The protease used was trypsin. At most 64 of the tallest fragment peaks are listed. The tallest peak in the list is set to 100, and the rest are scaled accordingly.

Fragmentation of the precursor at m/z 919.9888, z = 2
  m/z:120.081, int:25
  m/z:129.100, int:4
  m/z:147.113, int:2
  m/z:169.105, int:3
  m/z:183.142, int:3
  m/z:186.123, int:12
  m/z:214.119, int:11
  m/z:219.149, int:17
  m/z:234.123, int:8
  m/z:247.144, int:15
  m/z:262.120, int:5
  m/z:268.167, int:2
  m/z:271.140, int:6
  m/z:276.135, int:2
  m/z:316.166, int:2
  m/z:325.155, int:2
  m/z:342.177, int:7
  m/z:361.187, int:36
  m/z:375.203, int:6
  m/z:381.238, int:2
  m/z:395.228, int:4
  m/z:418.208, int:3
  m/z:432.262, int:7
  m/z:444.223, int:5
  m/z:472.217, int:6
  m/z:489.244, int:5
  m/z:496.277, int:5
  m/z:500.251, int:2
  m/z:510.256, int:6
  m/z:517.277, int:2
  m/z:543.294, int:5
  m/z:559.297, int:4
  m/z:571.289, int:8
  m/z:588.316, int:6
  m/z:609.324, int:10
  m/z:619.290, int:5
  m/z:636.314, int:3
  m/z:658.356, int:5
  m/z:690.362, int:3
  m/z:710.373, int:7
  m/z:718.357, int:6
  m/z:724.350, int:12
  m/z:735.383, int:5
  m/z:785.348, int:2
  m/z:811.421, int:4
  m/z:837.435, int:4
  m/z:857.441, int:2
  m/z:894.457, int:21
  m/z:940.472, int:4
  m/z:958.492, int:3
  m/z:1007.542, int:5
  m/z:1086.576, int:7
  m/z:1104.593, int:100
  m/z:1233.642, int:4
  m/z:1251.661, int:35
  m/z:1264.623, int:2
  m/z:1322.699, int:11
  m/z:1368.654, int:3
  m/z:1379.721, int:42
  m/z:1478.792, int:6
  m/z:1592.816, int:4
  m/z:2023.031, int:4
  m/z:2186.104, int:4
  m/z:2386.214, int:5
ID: FVNVGAFPIGIDVDTFK - 99%
Molecular formula: C88H131N19O24
Calculated monoisotopic mass: 1837.9614 Da
Share of listed intensity explained: 79%
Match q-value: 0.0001
Precursor neutral mass: 1837.963 Da
Assignments:
ion	m/z
y1 +K	147.113
y3 +TF	395.228
y4 +D	510.256
y5 +V	609.324
y6 +D	724.350
y7 +I	837.435
y8 +G	894.457
y9 +I	1007.542
y10 +P	1104.593
y11 +F	1251.661
y12 +A	1322.699
y13 +G	1379.721
y13²⁺	690.362
y14 +V	1478.792
b2 +FV	247.144
b3 +N	361.187
b5 +VG	517.277
b6 +A	588.316
b7 +F	735.383
y10-H2O	1086.576
y11-H2O	1233.642
b5-NH3	500.251
b6-NH3	571.289
b7-NH3	718.357
a2	219.149
internal-VN-CO	186.123
internal-VN	214.119
internal-PIG	268.167
internal-NVG	271.140
internal-GAF	276.135
internal-AFP	316.166
internal-NVGA	342.177
internal-VGAF	375.203
internal-PIGID	496.277
immonium F	120.081